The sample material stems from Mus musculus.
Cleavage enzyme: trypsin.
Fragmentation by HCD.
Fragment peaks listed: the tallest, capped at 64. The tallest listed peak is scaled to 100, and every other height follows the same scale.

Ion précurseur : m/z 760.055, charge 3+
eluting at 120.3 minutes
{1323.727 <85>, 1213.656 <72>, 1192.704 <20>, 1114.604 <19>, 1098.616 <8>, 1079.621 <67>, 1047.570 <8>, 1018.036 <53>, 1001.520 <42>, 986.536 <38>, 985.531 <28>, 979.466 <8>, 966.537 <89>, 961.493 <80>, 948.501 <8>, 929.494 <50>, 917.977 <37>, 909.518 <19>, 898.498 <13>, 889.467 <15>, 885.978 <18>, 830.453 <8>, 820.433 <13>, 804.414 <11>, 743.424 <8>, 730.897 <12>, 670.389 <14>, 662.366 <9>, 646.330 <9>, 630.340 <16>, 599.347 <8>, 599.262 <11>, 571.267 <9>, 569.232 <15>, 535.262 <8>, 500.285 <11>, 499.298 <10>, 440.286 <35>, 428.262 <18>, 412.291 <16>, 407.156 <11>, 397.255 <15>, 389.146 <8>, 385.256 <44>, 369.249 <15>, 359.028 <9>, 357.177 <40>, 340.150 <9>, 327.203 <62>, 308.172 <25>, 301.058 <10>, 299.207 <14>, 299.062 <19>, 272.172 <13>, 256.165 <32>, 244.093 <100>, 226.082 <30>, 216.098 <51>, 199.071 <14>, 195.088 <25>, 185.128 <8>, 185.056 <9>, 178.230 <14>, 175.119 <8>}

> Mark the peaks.
244.093 b(2) | 1323.727 y(12) | 961.493 y(18)^2 | 1018.036 y(19)^2 | 216.098 a(2) | 929.494 y(18)-CH4SO^2 | 385.256 y(3) | 357.177 b(3) | 917.977 y(17)^2 | 226.082 b(2)-H2O | 985.531 y(9) | 885.978 y(17)-CH4SO^2 | 889.467 y(16)^2 | 272.172 y(2) | 898.498 y(8) | 730.897 y(13)^2 | 804.414 y(14)^2 | 500.285 y(4) | 662.366 y(12)^2 | 340.150 b(3)-NH3 | 599.347 y(5) | 175.119 y(1) | 1098.616 y(10)

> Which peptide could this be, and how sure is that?
NELSGGIM[+15.9949]HPQISGEIVDLPR
Estimated probability: 0.99
Other contenders: nothing close

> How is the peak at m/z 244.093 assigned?
Peak at m/z 244.093, assigned b(2): the first 2 residues (NE), charge 1+.

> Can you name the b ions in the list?
b2 and b3.

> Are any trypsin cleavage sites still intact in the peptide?
None.

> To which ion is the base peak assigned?
Peak m/z 244.093 -> b(2): the first 2 residues (NE), charge 1+.